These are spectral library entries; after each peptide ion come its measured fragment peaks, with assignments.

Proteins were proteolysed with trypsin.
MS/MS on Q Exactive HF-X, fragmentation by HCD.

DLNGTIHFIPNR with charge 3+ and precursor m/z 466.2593
110.073 12 imm(H)
120.083 38 imm(F)
129.104 7
130.088 7
136.078 17
143.120 100
147.115 18
157.136 5
171.115 48
175.122 6 y1
183.115 6
186.127 5
187.146 12
197.131 14
199.183 7
201.126 71 a2
207.116 6
219.116 12
229.122 5 b2
233.168 11
255.113 6
260.201 11
267.120 11
298.180 10
300.947 6
335.690 27
347.234 12
359.206 4
368.203 5
369.196 5 y3-NH3
381.228 7
386.220 17 y3
392.222 13 y6^2+
450.251 7
462.262 12
499.301 12 y4
521.292 13
527.801 6 y9^2+
561.333 18
573.317 6
576.313 7 y10-NH3^2+
583.315 6
584.823 10 y10^2+
634.375 13
637.323 12
646.377 19 y5
648.365 100
670.370 18
688.450 7
689.458 13
695.408 7
696.410 8
706.385 7
717.409 17
735.429 9
758.485 5
759.489 19
760.492 50
761.456 37
768.369 6
782.430 5
783.438 23 y6
800.450 5
818.474 87
Match confidence: 90%

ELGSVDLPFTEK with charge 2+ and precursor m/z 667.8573
101.073 9
102.057 11 a1
115.089 13
117.068 15
120.083 26 imm(F)
129.104 17 y1-H2O
130.088 9 y1-NH3
136.078 24
145.063 8
147.115 19 y1
173.131 86
175.122 17
197.131 29
198.126 15
199.183 13
201.126 60
203.123 11
212.106 12
215.142 100 a2
225.127 34 b2-H2O
226.122 68
229.122 6
243.137 21 b2
251.125 14
254.153 6
258.148 6 y2-H2O
265.122 11
276.160 6 y2
293.117 11
303.175 6
311.176 8
341.188 10
346.183 6 int(PFT)
348.197 35
351.171 32
359.160 8 int(GSVD)
369.182 24 b4-H2O
377.209 18 y3
389.257 40
422.248 15
425.267 8
450.241 11
475.224 8 int(PFTE)
524.336 7
583.278 7 b6-H2O
603.321 10 y5-H2O
610.850 43
621.333 83 y5
650.325 6
665.875 7
705.888 7
723.407 25
732.408 9
734.420 32 y6
781.480 16
788.927 7
849.447 61 y7
854.460 7
910.521 17
948.517 24 y8
1009.587 6
1035.556 10 y9
1092.571 44 y10
1220.692 55
Match confidence: 99%

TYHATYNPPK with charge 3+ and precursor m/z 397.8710
102.057 5
104.055 11
110.073 21 imm(H)
112.089 6
120.083 12
129.104 46 y1-H2O
130.089 11 y1-NH3
131.084 12
136.078 100 imm(Y)
136.089 7
147.115 25 y1
159.079 13
159.094 6
170.063 8
171.116 18 y3^2+
171.152 34
198.619 5
199.147 6
207.116 6
209.108 14 int(HA)
211.112 34
218.362 5
226.159 6 y2-H2O
237.127 8 a2
244.169 56 y2
263.165 20
264.636 6
275.979 6
278.118 5 int(YN)
300.942 11
301.135 12 int(YH)
323.215 5 y3-H2O
341.224 85 y3
343.179 5
345.194 9
346.172 5
355.174 15
381.142 6
381.641 7
389.187 8
393.220 11
402.183 20 b3
409.192 9
417.162 6
438.242 9 y4-NH3
455.270 12 y4
464.244 8 y8^2+
466.239 5
473.222 15 b4
474.234 15
495.695 9
496.193 23
525.322 7
538.242 10
545.723 7
553.318 11
556.260 17 b5-H2O
574.272 19 b5
586.287 10
608.312 6
719.331 12 b6-H2O
737.339 7 b6
790.417 8 y7
833.323 8
Match confidence: 99%

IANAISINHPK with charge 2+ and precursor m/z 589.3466
110.073 100 imm(H)
129.104 23 y1-H2O
130.088 8 y1-NH3
136.078 7
147.115 18 y1
157.136 15 a2
158.095 10
175.122 25
183.115 6
185.094 7
185.131 18 b2
186.090 16
207.091 8
210.028 8
228.137 8
235.086 7
244.169 13 y2
252.113 29
255.150 8
257.129 10 int(ANA)
272.175 6
274.191 96
299.176 26 b3
325.192 5
342.220 5 a4
370.214 19 b4
373.227 7
381.230 5 y3
425.751 5
431.243 7
438.277 6
452.232 7 int(SINH)
466.214 6
483.288 6
486.311 6
492.264 9
494.203 8
495.276 5 y4
525.323 14
530.316 9
532.805 6 y10^2+
571.321 10
572.282 6
579.805 10
580.304 10
580.786 14
608.359 7 y5
649.374 10
655.324 5
659.359 14
684.443 12
695.393 47 y6
726.367 7
808.478 27 y7
812.442 11
879.300 7
879.524 12 y8
884.443 6
926.487 24
932.470 6
993.564 15 y9
1040.531 35
1051.503 12
1064.603 6 y10
Match confidence: 99%

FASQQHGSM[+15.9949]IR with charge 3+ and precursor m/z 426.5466
100.790 7
101.072 7 imm(Q)
110.073 11 imm(H)
120.083 100 imm(F)
129.104 25
136.064 6
138.058 6
138.069 6
147.115 10
156.078 6
175.122 10 y1
175.174 6
191.121 25 a2
219.116 11 b2
267.121 12
289.003 8
300.951 33
414.199 9 y7-NH3^2+
419.717 7
419.776 10
420.879 8
498.257 10
515.300 6 y5-CH4SO
525.280 6
526.182 6
530.261 19 y9^2+
533.779 7 y10-CH4SO^2+
557.273 9 y10-NH3^2+
565.782 16 y10^2+
579.296 19 y5
652.358 8 y6-CH4SO
716.365 13 y6
838.871 6
Match confidence: 99%